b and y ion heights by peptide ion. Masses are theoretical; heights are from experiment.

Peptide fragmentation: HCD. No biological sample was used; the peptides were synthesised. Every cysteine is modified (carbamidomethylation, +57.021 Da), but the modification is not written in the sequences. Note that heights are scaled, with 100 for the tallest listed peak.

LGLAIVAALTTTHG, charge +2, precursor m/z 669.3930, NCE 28
870.468 = 100 y9
771.400 = 88 y8
355.234 = 80 b4
983.552 = 44 y10
700.362 = 44 y7
284.197 = 37 b3
468.318 = 33 b5
1054.589 = 25 y11
516.241 = 23 y5
629.325 = 22 y6
567.386 = 15 b6
415.194 = 11 y4
709.461 = 10 b8
638.424 = 9 b7
213.098 = 9 y2
314.146 = 7 y3
171.113 = 5 b2
1224.695 = 4 y13
822.545 = 3 b9
923.592 = 2 b10

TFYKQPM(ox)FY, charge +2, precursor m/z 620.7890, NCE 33
573.238 = 100 y4
329.150 = 62 y2
249.123 = 55 b2
182.081 = 38 y1
668.340 = 33 b5
992.455 = 32 y7
829.391 = 19 y6
412.187 = 12 b3
765.393 = 11 b6
912.428 = 10 b7
383.200 = 10 b6^2
476.185 = 8 y3
701.296 = 7 y5
540.282 = 4 b4

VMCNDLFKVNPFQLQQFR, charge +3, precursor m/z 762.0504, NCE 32
1063.568 = 100 y8
1177.611 = 70 y9
819.447 = 68 y6
691.389 = 59 y5
175.119 = 45 y1
1027.517 = 39 y16^2
966.516 = 38 y7
578.305 = 36 y4
1276.680 = 33 y10
231.116 = 23 b2
532.288 = 21 y8^2
947.502 = 19 y15^2
702.891 = 17 y11^2
1404.775 = 16 y11
890.481 = 15 y14^2
450.246 = 15 y3
776.425 = 13 y12^2
322.187 = 10 y2
1008.464 = 10 b8
1551.843 = 8 y12
620.217 = 7 b5
1107.533 = 7 b9
832.967 = 6 y13^2
1093.038 = 6 y17^2
391.147 = 6 b3

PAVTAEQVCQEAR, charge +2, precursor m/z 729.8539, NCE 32
169.097 = 100 b2
1191.542 = 45 y10
268.166 = 38 b3
1090.495 = 31 y9
1019.457 = 30 y8
663.288 = 25 y5
890.415 = 23 y7
175.119 = 18 y1
762.356 = 17 y6
1290.611 = 16 y11
246.156 = 13 y2
1361.648 = 11 y12
440.250 = 10 b5
369.213 = 9 b4
569.293 = 6 b6
375.199 = 6 y3
503.257 = 6 y4
697.352 = 5 b7
681.328 = 3 y12^2
796.420 = 3 b8

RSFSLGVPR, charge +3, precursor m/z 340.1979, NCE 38
428.262 = 100 y4
272.172 = 75 y2
175.119 = 59 y1
478.241 = 53 b4
391.209 = 28 b3
244.140 = 22 b2
648.346 = 14 b6
541.346 = 9 y5
371.240 = 8 y3
591.325 = 5 b5
136.589 = 5 y2^2

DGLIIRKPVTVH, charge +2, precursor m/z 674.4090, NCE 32
156.077 = 100 y1
1192.741 = 36 b11
616.896 = 21 y11^2
992.625 = 11 b9
286.140 = 11 b3
255.145 = 10 y2
356.193 = 8 y3
796.504 = 7 b7
531.843 = 3 y9^2

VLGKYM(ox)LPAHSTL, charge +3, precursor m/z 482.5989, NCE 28
617.318 = 100 y11^2
673.860 = 68 y12^2
625.330 = 57 y6
213.160 = 25 b2
457.241 = 15 y4
738.414 = 15 y7
1048.513 = 15 y9
607.324 = 11 b11^2
885.450 = 10 y8
233.150 = 8 y2
588.808 = 7 y10^2
132.102 = 6 y1
708.375 = 5 b6
528.278 = 5 y5
821.459 = 5 b7
320.182 = 4 y3
313.169 = 4 y6^2
524.760 = 3 y9^2
354.691 = 3 b6^2
411.233 = 2 b7^2
563.807 = 1 b10^2
657.847 = 1 b12^2
1233.630 = 1 y11

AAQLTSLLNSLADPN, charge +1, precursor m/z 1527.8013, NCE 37
271.140 = 100 b3
230.114 = 49 y2
384.224 = 37 b4
143.081 = 20 b2
485.272 = 14 b5
572.304 = 11 b6
685.388 = 9 b7
345.140 = 7 y3
133.061 = 3 y1

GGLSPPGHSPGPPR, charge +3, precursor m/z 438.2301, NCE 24
499.762 = 100 y10^2
543.278 = 40 y11^2
451.236 = 21 y9^2
315.166 = 12 b4
228.134 = 10 b3
523.299 = 7 y5
901.464 = 7 y9
262.153 = 3 y5^2
610.331 = 3 y6
804.411 = 2 y8
374.198 = 1 y7^2
115.050 = 1 b2
305.669 = 1 y6^2
599.820 = 1 y12^2
369.224 = 1 y3
402.709 = 1 y8^2
747.390 = 1 y7
412.219 = 1 b5
426.246 = 1 y4
790.384 = 1 b9
175.119 = 1 y1

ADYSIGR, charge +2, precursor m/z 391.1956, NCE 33
432.257 = 100 y4
595.320 = 82 y5
345.224 = 35 y3
710.347 = 23 y6
232.140 = 22 y2
187.071 = 21 b2
175.119 = 18 y1
298.164 = 1 y5^2
350.135 = 1 b3